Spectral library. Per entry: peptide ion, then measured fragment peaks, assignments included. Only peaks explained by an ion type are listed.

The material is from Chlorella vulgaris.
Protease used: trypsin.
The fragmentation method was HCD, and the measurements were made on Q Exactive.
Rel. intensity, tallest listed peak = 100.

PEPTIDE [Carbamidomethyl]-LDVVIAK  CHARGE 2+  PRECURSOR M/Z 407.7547
129.10 [14] = y1-H2O+
130.09 [10] = y1-NH3+
143.12 [100] = a1+
147.11 [15] = y1+
157.13 [2] = internal IA-CO
171.15 [2] = internal VV-CO
185.13 [5] = internal IA
185.16 [3] = internal VI-CO
187.11 [6] = internal DV-CO
199.14 [5] = internal VV
200.14 [3] = y2-H2O+
201.12 [4] = y2-NH3+
213.16 [3] = internal VI
215.10 [14] = internal DV
218.15 [22] = y2+
258.14 [5] = a2+
284.20 [1] = internal VIA
286.14 [11] = b2+
312.23 [3] = internal VVI
314.17 [19] = internal DVV
331.23 [16] = y3+
357.21 [1] = a3+
385.21 [7] = b3+
427.25 [5] = internal DVVI
430.30 [10] = y4+
484.27 [2] = b4+
529.37 [11] = y5+
644.40 [14] = y6+
Conf.: good, 90%